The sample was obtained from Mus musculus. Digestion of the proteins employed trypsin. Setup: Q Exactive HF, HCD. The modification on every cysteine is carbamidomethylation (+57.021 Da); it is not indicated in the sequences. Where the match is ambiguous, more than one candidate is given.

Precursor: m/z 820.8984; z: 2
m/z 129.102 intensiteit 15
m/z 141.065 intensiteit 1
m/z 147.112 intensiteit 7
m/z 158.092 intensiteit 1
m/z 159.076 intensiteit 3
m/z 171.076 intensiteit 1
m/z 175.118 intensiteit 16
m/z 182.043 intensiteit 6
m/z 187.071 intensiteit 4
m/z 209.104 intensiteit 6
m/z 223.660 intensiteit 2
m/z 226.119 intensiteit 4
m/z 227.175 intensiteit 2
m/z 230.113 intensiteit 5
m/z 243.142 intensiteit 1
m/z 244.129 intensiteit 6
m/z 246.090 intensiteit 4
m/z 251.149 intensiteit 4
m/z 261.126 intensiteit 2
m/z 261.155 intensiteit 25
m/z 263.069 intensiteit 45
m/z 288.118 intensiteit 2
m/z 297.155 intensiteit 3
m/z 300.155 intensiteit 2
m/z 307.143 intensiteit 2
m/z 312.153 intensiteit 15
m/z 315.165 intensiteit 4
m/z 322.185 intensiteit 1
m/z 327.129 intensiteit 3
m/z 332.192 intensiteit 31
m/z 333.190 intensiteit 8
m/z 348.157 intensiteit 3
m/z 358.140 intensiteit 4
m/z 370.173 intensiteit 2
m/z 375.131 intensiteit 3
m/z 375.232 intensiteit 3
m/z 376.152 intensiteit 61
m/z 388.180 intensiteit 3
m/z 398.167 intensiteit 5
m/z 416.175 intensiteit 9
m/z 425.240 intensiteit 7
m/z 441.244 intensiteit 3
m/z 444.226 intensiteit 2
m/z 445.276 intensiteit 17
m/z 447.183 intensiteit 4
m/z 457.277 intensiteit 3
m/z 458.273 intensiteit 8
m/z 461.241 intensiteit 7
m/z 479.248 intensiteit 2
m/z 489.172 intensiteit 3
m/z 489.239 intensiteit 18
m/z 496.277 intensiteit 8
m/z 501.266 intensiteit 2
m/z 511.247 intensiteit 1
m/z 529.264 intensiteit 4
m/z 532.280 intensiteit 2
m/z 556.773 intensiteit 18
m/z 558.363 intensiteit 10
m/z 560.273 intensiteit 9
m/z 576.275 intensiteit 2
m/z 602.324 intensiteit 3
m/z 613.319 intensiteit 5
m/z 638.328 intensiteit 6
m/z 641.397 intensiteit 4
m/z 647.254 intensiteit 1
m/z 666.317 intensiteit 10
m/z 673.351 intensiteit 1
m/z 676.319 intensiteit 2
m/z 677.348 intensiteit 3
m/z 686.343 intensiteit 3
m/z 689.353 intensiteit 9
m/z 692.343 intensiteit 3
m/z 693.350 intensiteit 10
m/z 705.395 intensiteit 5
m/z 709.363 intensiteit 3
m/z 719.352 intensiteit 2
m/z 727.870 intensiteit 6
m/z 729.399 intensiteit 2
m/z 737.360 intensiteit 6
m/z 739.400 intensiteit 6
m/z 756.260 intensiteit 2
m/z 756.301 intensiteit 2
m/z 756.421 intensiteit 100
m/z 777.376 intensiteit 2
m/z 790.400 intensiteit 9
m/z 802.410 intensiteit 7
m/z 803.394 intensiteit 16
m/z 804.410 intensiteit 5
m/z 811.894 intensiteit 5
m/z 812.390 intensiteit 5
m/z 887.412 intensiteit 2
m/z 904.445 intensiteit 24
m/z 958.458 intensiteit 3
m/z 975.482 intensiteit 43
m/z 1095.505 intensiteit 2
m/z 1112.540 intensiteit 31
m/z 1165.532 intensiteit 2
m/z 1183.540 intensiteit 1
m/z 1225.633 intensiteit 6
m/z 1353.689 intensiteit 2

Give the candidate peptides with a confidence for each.
GETGALHANTSGSPSVR, confident, 99%

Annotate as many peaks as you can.
158.092 = y1-NH3, 159.076 = a2, 175.118 = y1, 187.071 = b2, 230.113 = internal-TGA, 288.118 = b3, 322.185 = internal-ALH, 327.129 = b4-H2O, 388.180 = a5, 398.167 = b5-H2O, 416.175 = b5, 441.244 = y4-NH3, 458.273 = y4, 479.248 = y10-H2O++, 501.266 = a6, 511.247 = b6-H2O, 529.264 = b6, 556.773 = y11++, 602.324 = y6, 613.319 = y12++, 638.328 = a7, 666.317 = b7, 677.348 = y14++, 689.353 = y7, 709.363 = a8, 719.352 = b8-H2O, 727.870 = y15++, 737.360 = b8, 790.400 = y8, 811.894 = precursor-H2O++, 812.390 = precursor-NH3++, 887.412 = y9-NH3, 904.445 = y9, 958.458 = y10-NH3, 975.482 = y10, 1095.505 = y11-NH3, 1112.540 = y11, 1165.532 = b13-H2O, 1183.540 = b13, 1225.633 = y12, 1353.689 = y14

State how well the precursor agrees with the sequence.
Taking 820.9030 as the calculated m/z, the error equals -5.6 ppm.

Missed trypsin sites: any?
No missed sites.

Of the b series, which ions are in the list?
b2, b3, b5, b6, b7, b8 and b13.